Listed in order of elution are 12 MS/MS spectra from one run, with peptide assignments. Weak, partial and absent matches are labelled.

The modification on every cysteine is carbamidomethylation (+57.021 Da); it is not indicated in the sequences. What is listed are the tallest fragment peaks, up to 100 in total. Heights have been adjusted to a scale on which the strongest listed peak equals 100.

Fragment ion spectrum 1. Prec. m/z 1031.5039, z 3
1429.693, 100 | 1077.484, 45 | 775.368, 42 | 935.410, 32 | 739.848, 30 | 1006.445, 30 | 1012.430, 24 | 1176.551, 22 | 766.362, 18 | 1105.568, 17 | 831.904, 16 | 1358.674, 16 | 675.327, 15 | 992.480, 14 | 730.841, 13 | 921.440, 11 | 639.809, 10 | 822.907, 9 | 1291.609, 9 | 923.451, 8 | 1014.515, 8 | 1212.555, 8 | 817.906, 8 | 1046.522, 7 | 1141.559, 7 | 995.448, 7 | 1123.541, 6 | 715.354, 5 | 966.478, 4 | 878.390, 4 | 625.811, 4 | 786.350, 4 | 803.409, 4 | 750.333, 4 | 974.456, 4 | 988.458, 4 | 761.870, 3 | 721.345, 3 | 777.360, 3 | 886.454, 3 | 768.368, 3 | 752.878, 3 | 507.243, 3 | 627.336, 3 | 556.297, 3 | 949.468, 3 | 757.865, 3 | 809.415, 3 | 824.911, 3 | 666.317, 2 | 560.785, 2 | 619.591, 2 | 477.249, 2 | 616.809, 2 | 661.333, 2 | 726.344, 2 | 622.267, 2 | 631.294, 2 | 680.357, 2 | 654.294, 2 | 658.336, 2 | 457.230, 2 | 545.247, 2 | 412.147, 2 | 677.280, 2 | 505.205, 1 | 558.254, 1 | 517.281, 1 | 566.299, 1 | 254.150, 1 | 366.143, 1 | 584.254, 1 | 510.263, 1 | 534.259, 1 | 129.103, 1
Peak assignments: 507.243 = y5, 622.267 = y6, 750.333 = y7, 878.390 = y9, 935.410 = y10, 1006.445 = y11, 1077.484 = y12, 1176.551 = y13, 1429.693 = y16, 715.354 = y16++, 558.254 = b5, 1141.559 = b11, 639.809 = b12++, 675.327 = b13++, 739.848 = b14++, 775.368 = b15++, 831.904 = b16++, 129.103 = y1-H2O, 412.147 = b4-H2O, 534.259 = b10-NH3++, 1123.541 = b11-H2O, 631.294 = b12-NH3++, 666.317 = b13-H2O++, 730.841 = b14-H2O++, 766.362 = b15-H2O++, 822.907 = b16-H2O++, 949.468 = b19-H2O++, 254.150 = internal-PGV
ID: EANDKPQLSTGHAEALPGVVAAGGAQDSSDAK picked at isotope +1
Match confidence: 90%

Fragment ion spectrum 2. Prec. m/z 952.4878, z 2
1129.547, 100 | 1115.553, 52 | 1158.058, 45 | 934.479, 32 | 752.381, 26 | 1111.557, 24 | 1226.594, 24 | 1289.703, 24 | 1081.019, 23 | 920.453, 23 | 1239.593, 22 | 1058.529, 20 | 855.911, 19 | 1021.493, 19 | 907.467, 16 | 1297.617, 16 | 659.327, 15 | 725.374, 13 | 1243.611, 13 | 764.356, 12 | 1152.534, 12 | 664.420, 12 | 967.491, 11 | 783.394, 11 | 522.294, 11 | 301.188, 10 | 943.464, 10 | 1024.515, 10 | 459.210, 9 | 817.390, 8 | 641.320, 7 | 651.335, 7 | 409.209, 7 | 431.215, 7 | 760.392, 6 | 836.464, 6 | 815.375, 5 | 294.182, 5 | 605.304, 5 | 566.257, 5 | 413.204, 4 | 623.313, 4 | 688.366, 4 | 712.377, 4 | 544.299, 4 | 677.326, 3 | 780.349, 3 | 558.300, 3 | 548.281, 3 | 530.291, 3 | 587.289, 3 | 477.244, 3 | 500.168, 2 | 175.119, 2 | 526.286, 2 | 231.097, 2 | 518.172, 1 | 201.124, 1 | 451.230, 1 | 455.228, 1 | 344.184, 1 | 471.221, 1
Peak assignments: 301.188 = y3, 530.291 = y5, 760.392 = y7, 1058.529 = y10, 1115.553 = y11, 1243.611 = y12, 659.327 = b8, 943.464 = y9-H2O, 1226.594 = y12-NH3, 471.221 = b6-H2O, 641.320 = b8-H2O
ID: GSLGSSGLQGPSNVMTQPGK picked at isotope +2
Match confidence: 80%
Alternatives: something else [20%]

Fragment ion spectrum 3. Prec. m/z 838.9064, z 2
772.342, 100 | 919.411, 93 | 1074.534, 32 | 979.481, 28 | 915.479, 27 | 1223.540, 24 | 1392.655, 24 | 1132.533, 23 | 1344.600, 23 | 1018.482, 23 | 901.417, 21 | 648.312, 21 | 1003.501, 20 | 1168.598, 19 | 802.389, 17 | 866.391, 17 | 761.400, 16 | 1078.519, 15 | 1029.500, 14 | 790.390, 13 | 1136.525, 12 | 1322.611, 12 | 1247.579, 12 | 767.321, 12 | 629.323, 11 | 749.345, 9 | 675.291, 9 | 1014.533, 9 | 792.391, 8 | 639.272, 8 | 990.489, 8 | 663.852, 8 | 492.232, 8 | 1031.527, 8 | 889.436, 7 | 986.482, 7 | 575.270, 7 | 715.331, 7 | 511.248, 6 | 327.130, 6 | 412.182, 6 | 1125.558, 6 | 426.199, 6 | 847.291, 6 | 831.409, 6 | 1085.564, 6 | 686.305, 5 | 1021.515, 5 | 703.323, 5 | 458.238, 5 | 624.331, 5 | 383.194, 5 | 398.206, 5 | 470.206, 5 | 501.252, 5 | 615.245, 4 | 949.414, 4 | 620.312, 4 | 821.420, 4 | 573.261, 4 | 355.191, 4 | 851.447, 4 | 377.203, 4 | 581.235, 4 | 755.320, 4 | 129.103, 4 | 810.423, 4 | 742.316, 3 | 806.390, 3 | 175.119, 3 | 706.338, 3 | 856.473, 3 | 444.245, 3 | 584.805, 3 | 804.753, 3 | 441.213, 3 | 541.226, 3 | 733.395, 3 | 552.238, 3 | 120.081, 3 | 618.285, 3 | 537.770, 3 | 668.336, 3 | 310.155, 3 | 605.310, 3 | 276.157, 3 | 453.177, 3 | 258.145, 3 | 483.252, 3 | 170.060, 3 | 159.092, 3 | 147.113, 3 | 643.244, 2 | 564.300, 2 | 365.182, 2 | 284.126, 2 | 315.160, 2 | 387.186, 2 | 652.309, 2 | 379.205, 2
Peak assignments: 147.113 = y1, 276.157 = y2, 552.238 = y4, 639.272 = y5, 767.321 = y6, 866.391 = y7, 979.481 = y8, 1392.655 = y12, 470.206 = b4, 810.423 = b7, 129.103 = y1-H2O, 258.145 = y2-H2O, 387.186 = y3-H2O, 575.270 = y5-CH4SO, 915.479 = y8-CH4SO, 652.309 = y11-H2O++, 581.235 = b5-NH3, 792.391 = b7-H2O, 159.092 = imm. W
ID: WPADQVLVQSM(ox)EEK picked at isotope +1
Match confidence: 90%

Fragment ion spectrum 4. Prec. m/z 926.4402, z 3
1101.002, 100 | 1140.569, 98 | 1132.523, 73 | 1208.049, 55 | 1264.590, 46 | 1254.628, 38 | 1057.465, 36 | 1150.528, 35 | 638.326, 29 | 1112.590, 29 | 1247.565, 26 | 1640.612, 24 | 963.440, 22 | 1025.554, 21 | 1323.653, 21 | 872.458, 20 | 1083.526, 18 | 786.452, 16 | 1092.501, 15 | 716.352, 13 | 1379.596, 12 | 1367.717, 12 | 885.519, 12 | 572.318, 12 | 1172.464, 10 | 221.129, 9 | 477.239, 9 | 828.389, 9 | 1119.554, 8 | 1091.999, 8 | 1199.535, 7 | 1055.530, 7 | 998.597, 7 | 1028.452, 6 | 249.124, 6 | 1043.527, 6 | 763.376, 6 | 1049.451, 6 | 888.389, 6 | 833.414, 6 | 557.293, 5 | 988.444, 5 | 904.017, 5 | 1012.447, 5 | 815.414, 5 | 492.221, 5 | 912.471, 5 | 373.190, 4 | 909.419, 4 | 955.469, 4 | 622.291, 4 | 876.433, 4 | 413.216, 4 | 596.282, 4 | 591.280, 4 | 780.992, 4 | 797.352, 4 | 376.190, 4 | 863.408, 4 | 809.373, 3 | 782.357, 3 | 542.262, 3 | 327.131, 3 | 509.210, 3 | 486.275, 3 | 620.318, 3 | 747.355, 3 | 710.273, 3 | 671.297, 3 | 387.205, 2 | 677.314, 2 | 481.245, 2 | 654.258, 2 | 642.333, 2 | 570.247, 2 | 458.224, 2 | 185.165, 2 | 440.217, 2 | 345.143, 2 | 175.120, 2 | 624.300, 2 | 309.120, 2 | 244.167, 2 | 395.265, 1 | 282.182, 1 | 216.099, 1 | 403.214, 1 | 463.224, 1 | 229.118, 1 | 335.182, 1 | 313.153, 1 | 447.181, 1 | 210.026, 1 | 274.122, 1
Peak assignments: 413.216 = y3, 638.326 = y6, 763.376 = y14++, 863.408 = y16++, 963.440 = y18++, 1057.465 = y20++, 1101.002 = y21++, 1150.528 = y22++, 1208.049 = y23++, 1264.590 = y24++, 249.124 = b2, 477.239 = b4, 620.318 = y6-H2O, 1091.999 = y21-H2O++, 1092.501 = y21-NH3++, 1199.535 = y23-NH3++, 833.414 = b8-H2O, 221.129 = a2, 492.221 = internal-PGAHE
ID: TFLDVSSTAEAEGREDETSLPGAHEK picked at isotope +1
Match confidence: 90%

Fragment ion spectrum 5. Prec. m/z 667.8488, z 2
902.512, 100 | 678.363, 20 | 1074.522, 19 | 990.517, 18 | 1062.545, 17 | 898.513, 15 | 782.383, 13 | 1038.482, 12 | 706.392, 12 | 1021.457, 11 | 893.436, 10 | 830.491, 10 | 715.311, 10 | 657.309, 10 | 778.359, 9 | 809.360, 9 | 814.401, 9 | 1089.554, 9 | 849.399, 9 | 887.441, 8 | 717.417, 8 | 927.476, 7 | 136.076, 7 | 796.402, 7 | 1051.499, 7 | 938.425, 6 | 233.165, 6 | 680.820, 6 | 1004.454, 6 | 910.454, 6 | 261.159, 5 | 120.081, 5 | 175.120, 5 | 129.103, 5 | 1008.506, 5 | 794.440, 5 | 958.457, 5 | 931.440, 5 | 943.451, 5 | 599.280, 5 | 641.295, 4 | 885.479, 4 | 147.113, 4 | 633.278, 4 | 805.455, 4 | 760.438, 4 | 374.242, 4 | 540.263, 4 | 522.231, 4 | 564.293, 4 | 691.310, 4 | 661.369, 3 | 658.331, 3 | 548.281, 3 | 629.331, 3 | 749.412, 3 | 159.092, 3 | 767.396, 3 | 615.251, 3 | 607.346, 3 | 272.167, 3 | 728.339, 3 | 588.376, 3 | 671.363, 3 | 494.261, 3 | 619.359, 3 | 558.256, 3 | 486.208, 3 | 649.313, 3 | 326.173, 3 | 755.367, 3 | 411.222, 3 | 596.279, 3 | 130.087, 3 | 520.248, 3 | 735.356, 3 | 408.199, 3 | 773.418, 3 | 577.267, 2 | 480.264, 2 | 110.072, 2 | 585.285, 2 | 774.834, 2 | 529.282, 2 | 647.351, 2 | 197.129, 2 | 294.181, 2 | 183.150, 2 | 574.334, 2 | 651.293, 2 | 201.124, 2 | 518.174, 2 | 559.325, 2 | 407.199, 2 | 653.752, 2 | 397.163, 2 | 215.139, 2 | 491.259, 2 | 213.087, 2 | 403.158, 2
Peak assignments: 175.120 = y1, 619.359 = y5, 706.392 = y6, 805.455 = y7, 902.512 = y8, 1062.545 = y9, 885.479 = y8-NH3, 120.081 = imm. F
ID: SALCPVSSPFLR picked at isotope +1
Match confidence: 90%

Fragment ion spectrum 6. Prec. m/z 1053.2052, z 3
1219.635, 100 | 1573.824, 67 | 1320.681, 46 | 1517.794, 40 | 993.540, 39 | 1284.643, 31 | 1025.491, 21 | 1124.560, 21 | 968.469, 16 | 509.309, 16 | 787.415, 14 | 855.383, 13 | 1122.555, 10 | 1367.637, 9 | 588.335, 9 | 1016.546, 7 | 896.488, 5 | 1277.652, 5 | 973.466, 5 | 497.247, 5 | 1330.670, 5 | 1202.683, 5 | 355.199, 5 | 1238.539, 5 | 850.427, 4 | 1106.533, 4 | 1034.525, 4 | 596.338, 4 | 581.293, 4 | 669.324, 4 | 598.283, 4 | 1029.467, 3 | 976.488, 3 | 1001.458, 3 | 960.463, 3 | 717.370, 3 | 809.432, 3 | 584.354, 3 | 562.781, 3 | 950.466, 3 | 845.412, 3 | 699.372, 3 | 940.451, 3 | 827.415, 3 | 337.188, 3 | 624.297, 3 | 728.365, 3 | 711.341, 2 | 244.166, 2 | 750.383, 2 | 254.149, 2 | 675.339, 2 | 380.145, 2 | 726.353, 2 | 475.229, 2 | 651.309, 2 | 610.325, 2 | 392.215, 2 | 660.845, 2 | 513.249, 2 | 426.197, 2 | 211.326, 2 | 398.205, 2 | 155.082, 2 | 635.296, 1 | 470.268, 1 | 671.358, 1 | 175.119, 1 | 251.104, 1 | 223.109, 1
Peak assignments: 244.166 = y2, 509.309 = y5, 596.338 = y6, 896.488 = y10, 993.540 = y11, 1219.635 = y13, 610.325 = y13++, 1320.681 = y14, 660.845 = y14++, 1573.824 = y17, 787.415 = y17++, 426.197 = b5, 598.283 = b7, 669.324 = b8, 855.383 = b10, 968.469 = b11, 1025.491 = b12, 1124.560 = b13, 651.309 = b8-H2O, 950.466 = b11-H2O, 1367.637 = b15-H2O, 398.205 = a5, 155.082 = internal-PG, 254.149 = internal-VPG, 355.199 = internal-PGVT, 581.293 = internal-PGVTPE
ID: APEAGATAGELGVCTPVPGVTPEPSGGVSPPAPK picked at isotope +3
Match confidence: 90%

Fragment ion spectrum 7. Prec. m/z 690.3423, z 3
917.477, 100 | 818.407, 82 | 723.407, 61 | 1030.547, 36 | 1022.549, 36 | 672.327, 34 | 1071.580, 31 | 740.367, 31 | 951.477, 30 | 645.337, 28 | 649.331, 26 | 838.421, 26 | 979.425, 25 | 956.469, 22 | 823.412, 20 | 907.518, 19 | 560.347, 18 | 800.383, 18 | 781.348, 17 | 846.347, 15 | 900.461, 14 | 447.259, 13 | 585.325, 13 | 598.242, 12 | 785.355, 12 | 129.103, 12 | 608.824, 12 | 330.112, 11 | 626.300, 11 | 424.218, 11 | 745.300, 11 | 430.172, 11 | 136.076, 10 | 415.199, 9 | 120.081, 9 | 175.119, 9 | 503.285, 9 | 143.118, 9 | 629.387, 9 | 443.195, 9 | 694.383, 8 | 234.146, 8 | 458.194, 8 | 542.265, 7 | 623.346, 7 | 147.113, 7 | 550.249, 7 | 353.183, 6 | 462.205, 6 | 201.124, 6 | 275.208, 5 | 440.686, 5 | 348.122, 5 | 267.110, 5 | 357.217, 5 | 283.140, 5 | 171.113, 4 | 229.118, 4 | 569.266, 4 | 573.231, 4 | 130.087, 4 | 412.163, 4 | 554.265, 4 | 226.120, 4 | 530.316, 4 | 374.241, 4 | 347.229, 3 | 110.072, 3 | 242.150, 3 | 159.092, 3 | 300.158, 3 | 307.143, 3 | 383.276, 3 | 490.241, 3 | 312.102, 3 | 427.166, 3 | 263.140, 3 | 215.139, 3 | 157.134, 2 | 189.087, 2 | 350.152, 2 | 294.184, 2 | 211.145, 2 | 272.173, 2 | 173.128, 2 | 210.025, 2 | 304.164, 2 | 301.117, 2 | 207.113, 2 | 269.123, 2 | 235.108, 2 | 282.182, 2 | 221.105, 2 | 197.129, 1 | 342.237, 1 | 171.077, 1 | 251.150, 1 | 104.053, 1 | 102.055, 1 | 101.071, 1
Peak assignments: 147.113 = y1, 275.208 = y2, 447.259 = y4, 560.347 = y5, 723.407 = y6, 907.518 = y8, 1022.549 = y9, 267.110 = b2, 430.172 = b3, 745.300 = b5, 846.347 = b6, 129.103 = y1-H2O, 130.087 = y1-NH3, 412.163 = b3-H2O, 598.242 = b4-H2O, 458.194 = b7-H2O++, 102.055 = a1, 300.158 = internal-LDA, 110.072 = imm. H, 136.076 = imm. Y, 159.092 = imm. W
ID: EHYWETSLDAIYIGDKK picked at isotope +1
Match confidence: 99%

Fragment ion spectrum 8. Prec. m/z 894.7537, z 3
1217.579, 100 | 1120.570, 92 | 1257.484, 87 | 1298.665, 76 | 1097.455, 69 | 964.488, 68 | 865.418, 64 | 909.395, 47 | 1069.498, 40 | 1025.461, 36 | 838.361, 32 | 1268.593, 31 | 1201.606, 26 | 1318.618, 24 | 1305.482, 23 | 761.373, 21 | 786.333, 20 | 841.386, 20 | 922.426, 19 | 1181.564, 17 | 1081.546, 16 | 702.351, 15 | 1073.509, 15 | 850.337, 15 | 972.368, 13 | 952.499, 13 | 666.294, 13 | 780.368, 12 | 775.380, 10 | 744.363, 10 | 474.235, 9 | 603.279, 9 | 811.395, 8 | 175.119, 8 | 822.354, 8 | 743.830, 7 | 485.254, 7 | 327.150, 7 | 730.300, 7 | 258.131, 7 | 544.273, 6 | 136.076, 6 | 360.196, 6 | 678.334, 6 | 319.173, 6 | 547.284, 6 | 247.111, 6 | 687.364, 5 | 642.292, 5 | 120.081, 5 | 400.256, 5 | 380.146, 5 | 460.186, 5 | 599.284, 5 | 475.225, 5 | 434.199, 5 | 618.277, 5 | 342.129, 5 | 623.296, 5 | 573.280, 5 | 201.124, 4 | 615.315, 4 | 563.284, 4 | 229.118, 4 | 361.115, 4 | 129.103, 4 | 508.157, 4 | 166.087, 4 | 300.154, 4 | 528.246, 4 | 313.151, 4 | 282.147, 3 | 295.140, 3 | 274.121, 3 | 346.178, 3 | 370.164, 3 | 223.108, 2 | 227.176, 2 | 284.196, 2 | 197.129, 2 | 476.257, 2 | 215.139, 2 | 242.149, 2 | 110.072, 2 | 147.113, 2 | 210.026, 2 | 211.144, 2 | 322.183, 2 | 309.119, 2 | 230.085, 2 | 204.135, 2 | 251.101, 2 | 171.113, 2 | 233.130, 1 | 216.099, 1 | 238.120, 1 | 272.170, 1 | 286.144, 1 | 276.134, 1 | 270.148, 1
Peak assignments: 175.119 = y1, 360.196 = y3, 474.235 = y4, 603.279 = y5, 702.351 = y6, 865.418 = y7, 964.488 = y8, 1120.570 = y10, 623.296 = b7, 216.099 = internal-GTG, 110.072 = imm. H, 120.081 = imm. F, 136.076 = imm. Y
ID: AQHAGTGGCMFVDDIGVVYVENGQR picked at isotope +2
Match confidence: 85%
Alternatives: something else [15%]

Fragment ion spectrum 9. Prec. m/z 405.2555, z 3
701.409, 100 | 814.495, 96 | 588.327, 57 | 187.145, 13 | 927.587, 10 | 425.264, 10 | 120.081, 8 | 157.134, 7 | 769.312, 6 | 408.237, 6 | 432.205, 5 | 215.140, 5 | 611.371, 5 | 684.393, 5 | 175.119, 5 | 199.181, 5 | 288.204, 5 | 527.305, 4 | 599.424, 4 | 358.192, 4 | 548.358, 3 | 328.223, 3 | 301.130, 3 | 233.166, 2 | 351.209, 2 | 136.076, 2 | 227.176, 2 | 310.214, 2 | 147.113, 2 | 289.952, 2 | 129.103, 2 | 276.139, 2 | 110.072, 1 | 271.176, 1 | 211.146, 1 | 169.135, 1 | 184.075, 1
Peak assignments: 175.119 = y1, 288.204 = y2, 425.264 = y3, 588.327 = y4, 701.409 = y5, 351.209 = y5++, 814.495 = y6, 927.587 = y7, 271.176 = y2-NH3, 408.237 = y3-NH3, 157.134 = a2, 187.145 = internal-LT-CO, 199.181 = internal-LL-CO, 215.140 = internal-LT, 227.176 = internal-LL, 301.130 = internal-YH, 310.214 = internal-LTL-H2O, 328.223 = internal-LTL, 110.072 = imm. H, 136.076 = imm. Y
ID: ALTLLLYHLR picked at isotope +1
Match confidence: 50%
Alternatives: ALTLILYHLR picked at isotope +1 [50%]
Leucine and isoleucine cannot be told apart here.

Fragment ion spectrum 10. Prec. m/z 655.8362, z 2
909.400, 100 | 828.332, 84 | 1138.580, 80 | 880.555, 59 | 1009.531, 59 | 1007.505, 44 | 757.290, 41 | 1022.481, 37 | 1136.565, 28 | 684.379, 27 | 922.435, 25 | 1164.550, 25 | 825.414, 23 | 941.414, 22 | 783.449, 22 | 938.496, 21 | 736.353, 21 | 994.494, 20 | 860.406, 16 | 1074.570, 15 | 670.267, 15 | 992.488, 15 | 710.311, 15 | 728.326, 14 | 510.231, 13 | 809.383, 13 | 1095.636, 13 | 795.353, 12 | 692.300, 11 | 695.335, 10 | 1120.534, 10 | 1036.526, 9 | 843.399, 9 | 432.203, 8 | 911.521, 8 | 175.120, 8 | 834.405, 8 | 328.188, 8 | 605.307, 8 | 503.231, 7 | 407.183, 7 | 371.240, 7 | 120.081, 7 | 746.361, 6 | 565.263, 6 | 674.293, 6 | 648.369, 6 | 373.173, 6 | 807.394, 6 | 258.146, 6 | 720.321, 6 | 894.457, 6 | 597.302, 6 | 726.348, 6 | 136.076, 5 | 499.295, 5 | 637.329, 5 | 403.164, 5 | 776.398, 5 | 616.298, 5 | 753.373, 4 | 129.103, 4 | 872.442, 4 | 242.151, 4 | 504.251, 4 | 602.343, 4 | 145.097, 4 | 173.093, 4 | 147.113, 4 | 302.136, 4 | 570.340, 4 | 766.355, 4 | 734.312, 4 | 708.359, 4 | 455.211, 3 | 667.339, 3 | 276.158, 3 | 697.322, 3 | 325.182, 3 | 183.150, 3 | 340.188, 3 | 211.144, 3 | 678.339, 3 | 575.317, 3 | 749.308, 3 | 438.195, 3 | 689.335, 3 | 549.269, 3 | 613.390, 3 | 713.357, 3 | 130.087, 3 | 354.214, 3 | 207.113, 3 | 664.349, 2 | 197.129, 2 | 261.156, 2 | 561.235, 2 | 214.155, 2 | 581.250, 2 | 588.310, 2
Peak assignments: 147.113 = y1, 276.158 = y2, 575.317 = y4, 726.348 = y5, 825.414 = y6, 938.496 = y7, 1009.531 = y8, 1138.580 = y9, 605.307 = y10++, 173.093 = b2, 302.136 = b3, 373.173 = b4, 736.353 = b7, 922.435 = b8, 1164.550 = b10, 129.103 = y1-H2O, 130.087 = y1-NH3, 258.146 = y2-H2O, 807.394 = y6-H2O, 145.097 = a2, 708.359 = a7, 1136.565 = a10
ID: TAEAIVEWIEK, carrying a sodium ion in place of a proton (+21.982 Da) at an undetermined site
Match confidence: 90%

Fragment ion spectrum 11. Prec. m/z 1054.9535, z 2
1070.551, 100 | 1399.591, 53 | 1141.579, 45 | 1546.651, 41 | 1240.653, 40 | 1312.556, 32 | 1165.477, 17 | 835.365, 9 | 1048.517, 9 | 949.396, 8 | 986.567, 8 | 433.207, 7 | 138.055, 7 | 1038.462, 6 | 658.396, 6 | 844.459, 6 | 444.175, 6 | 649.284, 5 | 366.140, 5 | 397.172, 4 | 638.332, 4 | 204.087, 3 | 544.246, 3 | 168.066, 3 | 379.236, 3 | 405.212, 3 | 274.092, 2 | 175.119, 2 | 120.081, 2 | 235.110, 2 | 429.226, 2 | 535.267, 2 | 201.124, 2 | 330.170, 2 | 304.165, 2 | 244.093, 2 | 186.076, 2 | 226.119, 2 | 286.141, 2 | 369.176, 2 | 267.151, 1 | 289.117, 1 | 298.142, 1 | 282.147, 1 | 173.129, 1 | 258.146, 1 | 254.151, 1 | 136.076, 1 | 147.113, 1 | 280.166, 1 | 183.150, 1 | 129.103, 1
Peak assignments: 175.119 = y1, 304.165 = y2, 433.207 = y3, 649.284 = y5, 835.365 = y6, 949.396 = y7, 1165.477 = y9, 1312.556 = y10, 1399.591 = y11, 1546.651 = y12, 282.147 = b3-H2O, 397.172 = b4-H2O, 544.246 = b5-H2O, 286.141 = internal-GLD, 120.081 = imm. F
ID: EGLDFFSFSENWTDEER picked at isotope +1
Match confidence: 99%

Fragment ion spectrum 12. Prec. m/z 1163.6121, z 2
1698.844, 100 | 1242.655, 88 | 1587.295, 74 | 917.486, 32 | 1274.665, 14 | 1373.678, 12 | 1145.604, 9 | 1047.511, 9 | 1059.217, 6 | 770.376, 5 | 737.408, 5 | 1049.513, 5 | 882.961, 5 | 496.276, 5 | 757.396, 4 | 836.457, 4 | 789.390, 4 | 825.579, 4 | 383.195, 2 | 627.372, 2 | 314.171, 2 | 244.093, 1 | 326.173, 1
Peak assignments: 917.486 = y8, 1145.604 = y10, 1242.655 = y11, 1373.678 = y12, 1698.844 = y15, 314.171 = b3, 627.372 = b6, 496.276 = b5-H2O, 326.173 = internal-LPD
ID: AELLSLPDLMPVEPPLSSFNR picked at isotope +1
Match confidence: 90%

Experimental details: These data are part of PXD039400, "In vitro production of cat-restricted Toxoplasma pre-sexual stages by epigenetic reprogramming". Species in the dataset: Homo sapiens and Toxoplasma gondii RH. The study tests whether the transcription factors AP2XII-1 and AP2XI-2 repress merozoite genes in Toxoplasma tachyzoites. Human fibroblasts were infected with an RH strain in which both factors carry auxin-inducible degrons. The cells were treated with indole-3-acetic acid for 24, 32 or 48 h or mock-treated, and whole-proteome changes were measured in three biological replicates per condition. Recorded for this sample: strain: RH AP2XII-1 mAID / AP2XI-2 mAID; material: infected human foreskin fibroblast cells; genotype: AP2XII-1 and AP2XI-2 conditional double knockdown (auxin-inducible degron); treatment: indole-3-acetic acid (AP2 depletion); time: 48 h; medium: DMEM with 10% fetal bovine serum. Digestion enzyme: trypsin. Spectra were acquired on Q Exactive HF.